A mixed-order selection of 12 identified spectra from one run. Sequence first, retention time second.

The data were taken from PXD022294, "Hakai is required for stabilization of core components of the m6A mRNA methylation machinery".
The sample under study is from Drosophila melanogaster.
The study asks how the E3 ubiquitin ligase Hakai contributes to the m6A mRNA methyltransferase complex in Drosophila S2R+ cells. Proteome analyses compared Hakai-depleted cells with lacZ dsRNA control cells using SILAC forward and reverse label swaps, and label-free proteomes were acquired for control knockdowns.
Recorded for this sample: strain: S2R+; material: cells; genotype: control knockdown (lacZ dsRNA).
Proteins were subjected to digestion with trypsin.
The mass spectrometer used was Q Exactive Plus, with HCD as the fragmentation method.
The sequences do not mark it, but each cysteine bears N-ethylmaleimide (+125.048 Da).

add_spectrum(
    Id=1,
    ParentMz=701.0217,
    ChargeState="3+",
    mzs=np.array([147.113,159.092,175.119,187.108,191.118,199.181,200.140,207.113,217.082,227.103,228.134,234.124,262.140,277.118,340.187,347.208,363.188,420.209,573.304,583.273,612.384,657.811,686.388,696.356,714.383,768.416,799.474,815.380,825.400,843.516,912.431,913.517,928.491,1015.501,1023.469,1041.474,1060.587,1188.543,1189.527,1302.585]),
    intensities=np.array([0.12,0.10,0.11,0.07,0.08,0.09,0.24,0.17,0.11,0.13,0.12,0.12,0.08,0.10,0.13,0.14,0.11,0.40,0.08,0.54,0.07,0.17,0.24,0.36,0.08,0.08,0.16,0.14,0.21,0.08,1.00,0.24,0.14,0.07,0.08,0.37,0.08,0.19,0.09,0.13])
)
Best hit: AKFPELLNFESELYGTDK (99%)
Annotation: {"y1": 147.113, "b2": 200.140, "internal ES": 217.082, "internal PE": 227.103, "internal LN": 228.134, "y2": 262.140, "internal FE": 277.118, "internal PEL": 340.187, "b3": 347.208, "y3": 363.188, "y4": 420.209, "b5": 573.304, "y5": 583.273, "b6": 686.388, "y6": 696.356, "internal PELLNF": 714.383, "b7": 799.474, "y7": 825.400, "y8": 912.431, "b8": 913.517, "y17^2": 1015.501, "y9-18": 1023.469, "y9": 1041.474, "b9": 1060.587, "y10": 1188.543, "y11": 1302.585}
RT: 200.9 min

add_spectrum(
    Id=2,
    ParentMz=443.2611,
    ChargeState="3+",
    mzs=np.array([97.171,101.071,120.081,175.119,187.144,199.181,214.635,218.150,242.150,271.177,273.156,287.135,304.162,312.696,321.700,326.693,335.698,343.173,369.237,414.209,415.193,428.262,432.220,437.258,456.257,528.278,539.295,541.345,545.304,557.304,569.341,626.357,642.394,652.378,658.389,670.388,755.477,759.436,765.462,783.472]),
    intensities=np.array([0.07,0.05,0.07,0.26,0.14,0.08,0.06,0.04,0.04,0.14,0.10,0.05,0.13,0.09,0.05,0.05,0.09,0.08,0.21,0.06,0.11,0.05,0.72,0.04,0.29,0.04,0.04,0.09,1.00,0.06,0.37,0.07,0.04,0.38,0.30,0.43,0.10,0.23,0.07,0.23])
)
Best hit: ARDLLTLLQER (99%)
Annotation: {"Q immonium": 101.071, "y1": 175.119, "internal LQ": 242.150, "y4^2": 273.156, "y2-17": 287.135, "y2": 304.162, "b6-18^2": 326.693, "b6^2": 335.698, "b3": 343.173, "y3-18": 414.209, "y3-17": 415.193, "a4": 428.262, "y3": 432.220, "precursor-18^3": 437.258, "b4": 456.257, "y4-17": 528.278, "a5": 541.345, "y4": 545.304, "b5": 569.341, "a6": 642.394, "b6-18": 652.378, "y5": 658.389, "b6": 670.388, "a7": 755.477, "y6": 759.436, "b7-18": 765.462, "b7": 783.472}
RT: 155.4 min

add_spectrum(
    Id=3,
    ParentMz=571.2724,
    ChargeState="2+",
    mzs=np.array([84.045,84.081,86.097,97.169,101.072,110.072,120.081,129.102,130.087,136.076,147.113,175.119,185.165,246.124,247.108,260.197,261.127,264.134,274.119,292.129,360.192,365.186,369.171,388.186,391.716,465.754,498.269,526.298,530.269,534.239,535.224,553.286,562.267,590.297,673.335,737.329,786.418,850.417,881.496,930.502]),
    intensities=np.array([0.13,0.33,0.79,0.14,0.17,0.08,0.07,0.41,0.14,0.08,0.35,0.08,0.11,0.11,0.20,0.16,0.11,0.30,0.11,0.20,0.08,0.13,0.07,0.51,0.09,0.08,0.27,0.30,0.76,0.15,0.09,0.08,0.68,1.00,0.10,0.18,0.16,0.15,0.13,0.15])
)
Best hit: QYLM[Oxidation]PQAM[Oxidation]K (99%)
Annotation: {"Q-17 immonium": 84.045, "K-17 immonium": 84.081, "L/I immonium": 86.097, "a1": 101.072, "y1-18": 129.102, "y1-17": 130.087, "Y immonium": 136.076, "y1": 147.113, "internal LM[Oxidation]": 261.127, "a2": 264.134, "b2-18": 274.119, "b2": 292.129, "y3": 365.186, "y6^2": 369.171, "b3-17": 388.186, "y5-64": 526.298, "b4-18": 534.239, "b4-17": 535.224, "precursor-18^2": 562.267, "y5": 590.297, "y6-64": 673.335, "y6": 737.329, "y7-64": 786.418, "y7": 850.417}
RT: 51.5 min

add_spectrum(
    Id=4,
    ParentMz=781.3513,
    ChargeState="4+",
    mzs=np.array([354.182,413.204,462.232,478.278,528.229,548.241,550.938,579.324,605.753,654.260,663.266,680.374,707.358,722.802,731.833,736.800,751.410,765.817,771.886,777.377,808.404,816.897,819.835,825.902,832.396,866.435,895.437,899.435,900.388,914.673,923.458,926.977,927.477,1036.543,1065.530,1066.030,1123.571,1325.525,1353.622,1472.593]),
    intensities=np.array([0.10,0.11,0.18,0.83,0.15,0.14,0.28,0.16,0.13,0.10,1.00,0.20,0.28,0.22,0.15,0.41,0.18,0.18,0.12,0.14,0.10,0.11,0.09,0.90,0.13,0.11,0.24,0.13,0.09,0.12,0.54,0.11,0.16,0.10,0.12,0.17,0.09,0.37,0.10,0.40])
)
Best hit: STHLHESSTDDDFPSLDDSLGDATTPPHK (99%)
Annotation: {"internal PSLD": 413.204, "y9^2": 462.232, "y4": 478.278, "internal PSLDD": 528.229, "b10^2": 548.241, "y16^3": 550.938, "y5": 579.324, "b11^2": 605.753, "b12-18^2": 654.260, "b12^2": 663.266, "y6": 680.374, "b13^2": 736.800, "y7": 751.410, "y15^2": 777.377, "y16-18^2": 816.897, "b15-18^2": 819.835, "y16^2": 825.902, "y8": 866.435, "y17^2": 899.435, "y9": 923.458, "y10": 1036.543, "y11": 1123.571, "b12": 1325.525, "y13": 1353.622, "b13": 1472.593}
RT: 120.4 min

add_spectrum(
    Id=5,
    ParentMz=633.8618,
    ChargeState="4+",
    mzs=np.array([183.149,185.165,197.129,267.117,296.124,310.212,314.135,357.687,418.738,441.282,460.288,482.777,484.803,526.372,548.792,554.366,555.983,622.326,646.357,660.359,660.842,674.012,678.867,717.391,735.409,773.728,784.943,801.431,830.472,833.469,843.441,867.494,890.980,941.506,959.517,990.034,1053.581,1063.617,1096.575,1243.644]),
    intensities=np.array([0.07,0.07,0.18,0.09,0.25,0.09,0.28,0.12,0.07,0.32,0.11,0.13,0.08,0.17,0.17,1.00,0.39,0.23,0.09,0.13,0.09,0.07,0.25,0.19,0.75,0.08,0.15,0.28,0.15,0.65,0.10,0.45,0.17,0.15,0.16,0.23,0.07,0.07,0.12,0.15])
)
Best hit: KAQLIPTDPVLIFHELAADNKAK (99%)
Annotation: {"internal PV": 197.129, "internal PTD-18": 296.124, "internal PVL": 310.212, "internal PTD": 314.135, "b4": 441.282, "y4": 460.288, "b9^2": 482.777, "a5": 526.372, "y10^2": 548.792, "b5": 554.366, "y15^3": 555.983, "y11^2": 622.326, "y6": 646.357, "y18^3": 660.359, "y12^2": 678.867, "y7": 717.391, "y13^2": 735.409, "y14^2": 784.943, "y8": 830.472, "y15^2": 833.469, "b8": 867.494, "y16^2": 890.980, "y17^2": 941.506, "y9": 959.517, "y18^2": 990.034, "b10": 1063.617, "y10": 1096.575, "y11": 1243.644}
RT: 195.7 min

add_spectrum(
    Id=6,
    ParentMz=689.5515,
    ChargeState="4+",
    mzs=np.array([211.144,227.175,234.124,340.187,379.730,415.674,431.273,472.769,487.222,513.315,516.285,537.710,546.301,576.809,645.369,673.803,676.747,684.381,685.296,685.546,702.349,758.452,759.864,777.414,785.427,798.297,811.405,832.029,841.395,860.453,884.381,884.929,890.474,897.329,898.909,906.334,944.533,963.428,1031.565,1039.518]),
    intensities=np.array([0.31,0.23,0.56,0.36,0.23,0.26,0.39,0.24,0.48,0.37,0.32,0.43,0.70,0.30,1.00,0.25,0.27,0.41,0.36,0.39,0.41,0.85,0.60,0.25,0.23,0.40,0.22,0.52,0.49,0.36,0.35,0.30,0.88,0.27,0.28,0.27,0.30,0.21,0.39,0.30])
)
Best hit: NFHHFM[Oxidation]EDYDNEESWLVDKQR (99%)
Annotation: {"a2": 234.124, "y6^2": 379.730, "b6^2": 415.674, "y3": 431.273, "y7^2": 472.769, "y8^2": 516.285, "b8^2": 537.710, "y4": 546.301, "y5": 645.369, "b10^2": 676.747, "precursor-17^4": 685.296, "precursor-17^4+i": 685.546, "y11^2": 702.349, "y6": 758.452, "y12^2": 759.864, "b12^2": 798.297, "y19^3": 832.029, "y13^2": 841.395, "b14-18^2": 897.329, "y14^2": 898.909, "b14^2": 906.334, "y7": 944.533, "y15^2": 963.428, "y8": 1031.565}
RT: 122.5 min

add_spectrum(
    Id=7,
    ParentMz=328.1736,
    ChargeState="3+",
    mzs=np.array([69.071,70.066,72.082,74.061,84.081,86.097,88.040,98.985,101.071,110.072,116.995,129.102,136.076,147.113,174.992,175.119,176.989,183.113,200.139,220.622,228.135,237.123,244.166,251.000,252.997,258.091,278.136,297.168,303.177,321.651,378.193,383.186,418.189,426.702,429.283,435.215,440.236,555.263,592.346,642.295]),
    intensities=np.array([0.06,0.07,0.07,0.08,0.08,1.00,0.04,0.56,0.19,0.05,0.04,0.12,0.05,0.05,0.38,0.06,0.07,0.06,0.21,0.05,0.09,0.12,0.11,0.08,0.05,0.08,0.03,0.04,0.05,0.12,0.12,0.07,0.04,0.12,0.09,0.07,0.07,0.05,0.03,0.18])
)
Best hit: INLSDHQR (99%)
Annotation: {"L/I immonium": 86.097, "D immonium": 88.040, "Q immonium": 101.071, "H immonium": 110.072, "y1": 175.119, "a2": 200.139, "y3^2": 220.622, "b2": 228.135, "y4^2": 278.136, "y2": 303.177, "y5^2": 321.651, "y6^2": 378.193, "y7-17^2": 426.702, "y7^2": 435.215, "y3": 440.236, "y4": 555.263, "y5": 642.295}
RT: 33.6 min

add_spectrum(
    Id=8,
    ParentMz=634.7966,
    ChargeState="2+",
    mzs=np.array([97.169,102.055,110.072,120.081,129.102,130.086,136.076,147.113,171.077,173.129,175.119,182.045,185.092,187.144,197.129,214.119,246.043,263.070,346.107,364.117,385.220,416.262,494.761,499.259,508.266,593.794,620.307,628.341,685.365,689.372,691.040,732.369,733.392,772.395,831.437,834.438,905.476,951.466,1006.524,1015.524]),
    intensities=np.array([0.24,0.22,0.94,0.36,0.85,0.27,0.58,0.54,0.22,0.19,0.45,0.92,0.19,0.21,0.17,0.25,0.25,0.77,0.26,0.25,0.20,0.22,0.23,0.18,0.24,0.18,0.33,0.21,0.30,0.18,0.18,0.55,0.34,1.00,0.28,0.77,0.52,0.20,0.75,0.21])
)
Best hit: DM[Oxidation]TATLMDNLK (99%)
Annotation: {"y1-18": 129.102, "y1-17": 130.086, "y1": 147.113, "b2": 263.070, "b3-18": 346.107, "b3": 364.117, "y9-18^2": 494.761, "y5": 620.307, "y6": 733.392, "y7": 834.438, "y8": 905.476, "y9": 1006.524}
RT: 119.7 min

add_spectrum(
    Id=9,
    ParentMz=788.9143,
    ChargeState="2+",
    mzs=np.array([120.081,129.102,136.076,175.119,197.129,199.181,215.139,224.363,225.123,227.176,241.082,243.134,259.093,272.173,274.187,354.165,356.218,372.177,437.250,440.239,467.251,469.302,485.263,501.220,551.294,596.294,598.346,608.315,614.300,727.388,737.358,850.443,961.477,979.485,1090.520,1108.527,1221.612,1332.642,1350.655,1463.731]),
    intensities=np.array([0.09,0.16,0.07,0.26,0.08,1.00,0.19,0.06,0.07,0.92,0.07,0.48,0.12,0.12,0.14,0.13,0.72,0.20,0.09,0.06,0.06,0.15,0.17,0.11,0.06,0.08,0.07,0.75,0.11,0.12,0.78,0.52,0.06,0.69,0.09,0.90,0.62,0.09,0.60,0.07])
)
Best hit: ILELEELEGNYVR (99%)
Annotation: {"Y immonium": 136.076, "y1": 175.119, "a2": 199.181, "internal LE-28": 215.139, "internal LE-18": 225.123, "b2": 227.176, "internal EE-18": 241.082, "internal LE": 243.134, "internal EE": 259.093, "y2": 274.187, "internal ELE-18": 354.165, "b3": 356.218, "internal ELE": 372.177, "y3": 437.250, "b4": 469.302, "internal LELE": 485.263, "internal ELEE": 501.220, "y4": 551.294, "b5": 598.346, "y5": 608.315, "b6": 727.388, "y6": 737.358, "y7": 850.443, "y8-18": 961.477, "y8": 979.485, "y9-18": 1090.520, "y9": 1108.527, "y10": 1221.612, "y11-18": 1332.642, "y11": 1350.655, "y12": 1463.731}
RT: 177.4 min

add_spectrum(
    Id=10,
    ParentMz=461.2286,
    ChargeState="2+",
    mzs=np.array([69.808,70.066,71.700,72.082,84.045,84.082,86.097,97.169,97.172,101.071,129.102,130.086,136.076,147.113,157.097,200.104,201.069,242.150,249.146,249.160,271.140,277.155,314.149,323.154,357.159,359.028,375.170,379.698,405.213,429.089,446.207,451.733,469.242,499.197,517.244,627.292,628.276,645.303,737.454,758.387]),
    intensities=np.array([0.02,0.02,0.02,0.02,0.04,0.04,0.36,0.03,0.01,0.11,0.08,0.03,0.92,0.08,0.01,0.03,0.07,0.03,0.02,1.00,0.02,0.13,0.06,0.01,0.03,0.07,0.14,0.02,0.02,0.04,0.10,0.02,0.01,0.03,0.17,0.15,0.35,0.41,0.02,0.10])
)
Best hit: YIQAACK (99%)
Annotation: {"Q-17 immonium": 84.045, "K-17 immonium": 84.082, "L/I immonium": 86.097, "Q immonium": 101.071, "y1-18": 129.102, "y1-17": 130.086, "Y immonium": 136.076, "y1": 147.113, "internal QA": 200.104, "internal IQ": 242.150, "a2": 249.160, "internal QAA": 271.140, "b2": 277.155, "y5^2": 323.154, "y2-18": 357.159, "y2": 375.170, "y6^2": 379.698, "b3": 405.213, "y3": 446.207, "internal QAAC": 499.197, "y4": 517.244, "y5-17": 628.276, "y5": 645.303, "y6": 758.387}
RT: 61.2 min

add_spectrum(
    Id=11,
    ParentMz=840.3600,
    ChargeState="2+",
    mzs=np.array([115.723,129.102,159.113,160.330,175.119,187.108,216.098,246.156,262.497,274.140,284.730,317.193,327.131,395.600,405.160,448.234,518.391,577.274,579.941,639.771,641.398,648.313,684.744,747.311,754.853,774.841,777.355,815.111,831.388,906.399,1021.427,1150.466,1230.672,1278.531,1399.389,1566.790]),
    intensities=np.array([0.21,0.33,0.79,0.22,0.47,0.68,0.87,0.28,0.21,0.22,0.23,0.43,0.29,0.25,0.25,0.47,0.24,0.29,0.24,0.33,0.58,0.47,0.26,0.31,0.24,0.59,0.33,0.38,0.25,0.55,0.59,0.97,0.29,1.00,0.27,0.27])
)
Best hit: SVSQQEDEEAEMAAR (99%)
Annotation: {"a2": 159.113, "y1": 175.119, "b2": 187.108, "internal SQ": 216.098, "y2": 246.156, "b3": 274.140, "y3": 317.193, "y4": 448.234, "y5": 577.274, "y11^2": 639.771, "y6": 648.313, "y13^2": 747.311, "y7": 777.355, "y8": 906.399, "y9": 1021.427, "y10": 1150.466, "y11": 1278.531}
RT: 67.6 min

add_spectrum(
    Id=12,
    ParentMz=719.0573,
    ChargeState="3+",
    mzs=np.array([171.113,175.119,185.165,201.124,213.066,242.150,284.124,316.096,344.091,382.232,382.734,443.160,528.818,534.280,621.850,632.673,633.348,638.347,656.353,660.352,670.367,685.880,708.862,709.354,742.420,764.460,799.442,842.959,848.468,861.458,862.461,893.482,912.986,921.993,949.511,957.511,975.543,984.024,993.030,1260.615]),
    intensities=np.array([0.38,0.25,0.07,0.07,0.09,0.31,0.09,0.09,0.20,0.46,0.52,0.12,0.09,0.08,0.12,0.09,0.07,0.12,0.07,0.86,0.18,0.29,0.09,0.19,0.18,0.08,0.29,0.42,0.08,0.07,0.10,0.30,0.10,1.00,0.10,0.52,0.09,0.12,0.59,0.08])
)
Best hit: AVAAGTSNLQADIVSAANLGRR (99%)
Annotation: {"b2": 171.113, "y1": 175.119, "b3": 242.150, "y10^2": 528.818, "y12^2": 621.850, "y13^2": 685.880, "y14^2": 742.420, "y15^2": 799.442, "y16^2": 842.959, "y17^2": 893.482, "y18-18^2": 912.986, "y18^2": 921.993, "y19^2": 957.511, "y20-18^2": 984.024, "y20^2": 993.030}
RT: 160.7 min